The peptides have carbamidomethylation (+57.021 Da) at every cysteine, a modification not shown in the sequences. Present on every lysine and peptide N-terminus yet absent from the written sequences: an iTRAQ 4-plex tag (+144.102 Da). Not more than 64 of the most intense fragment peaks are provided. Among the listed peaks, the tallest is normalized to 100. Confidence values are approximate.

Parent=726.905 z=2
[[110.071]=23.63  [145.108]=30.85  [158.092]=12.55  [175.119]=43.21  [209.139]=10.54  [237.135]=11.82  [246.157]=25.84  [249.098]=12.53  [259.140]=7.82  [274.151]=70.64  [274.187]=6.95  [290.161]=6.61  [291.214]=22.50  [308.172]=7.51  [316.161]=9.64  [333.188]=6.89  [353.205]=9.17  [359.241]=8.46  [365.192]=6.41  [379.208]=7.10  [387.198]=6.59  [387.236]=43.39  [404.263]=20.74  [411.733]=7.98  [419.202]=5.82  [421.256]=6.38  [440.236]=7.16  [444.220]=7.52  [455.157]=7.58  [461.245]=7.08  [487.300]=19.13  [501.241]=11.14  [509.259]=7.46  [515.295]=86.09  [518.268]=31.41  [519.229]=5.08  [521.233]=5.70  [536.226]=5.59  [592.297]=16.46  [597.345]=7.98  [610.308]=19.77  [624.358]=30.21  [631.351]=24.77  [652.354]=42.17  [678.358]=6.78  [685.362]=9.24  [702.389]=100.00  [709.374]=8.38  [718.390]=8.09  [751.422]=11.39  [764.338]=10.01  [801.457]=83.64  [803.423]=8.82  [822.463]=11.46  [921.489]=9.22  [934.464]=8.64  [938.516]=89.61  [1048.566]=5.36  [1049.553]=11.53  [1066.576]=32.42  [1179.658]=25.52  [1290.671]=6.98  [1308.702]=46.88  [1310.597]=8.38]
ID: ELQHVALGGAGTR
Certainty: 99%
Modified residues: only the fixed ones
Theoretical neutral mass: 1451.7967 Da
Cleavages seen: 10 of 12
Observed mass: 1451.795 Da
Fragment annotation:
702.389 → y8
938.516 → y10
515.295 → b3
801.457 → y9
274.151 → b1
387.236 → b2
175.119 → y1
652.354 → b4
1066.576 → y11
518.268 → y6
145.108 → cleaved tag
624.358 → a4
246.157 → a1
1179.658 → y12
631.351 → y7
110.071 → imm H
487.300 → a3
158.092 → y1-17
237.135 → internal-HV
1049.553 → y11-17
822.463 → b6
751.422 → b5
501.241 → y6-17
209.139 → internal-HV-28
316.161 → y3-17
685.362 → y8-17
921.489 → y10-17
359.241 → a2
718.390 → precursor-17^2
411.733 → b6^2
259.140 → y2-17
444.220 → y5-17
308.172 → internal-HVA
379.208 → internal-LQH
461.245 → y5
333.188 → y3
387.198 → y4-17
365.192 → internal-QHV
421.256 → internal-HVAL
1048.566 → y11-18

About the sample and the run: The biological source of the sample is Mus musculus. Recorded for this sample: material: sperm; itraq mix: Cmtm4 knockout and wild type. Peptides were generated by digestion with trypsin. The mass spectrometer used for acquisition was Q Exactive.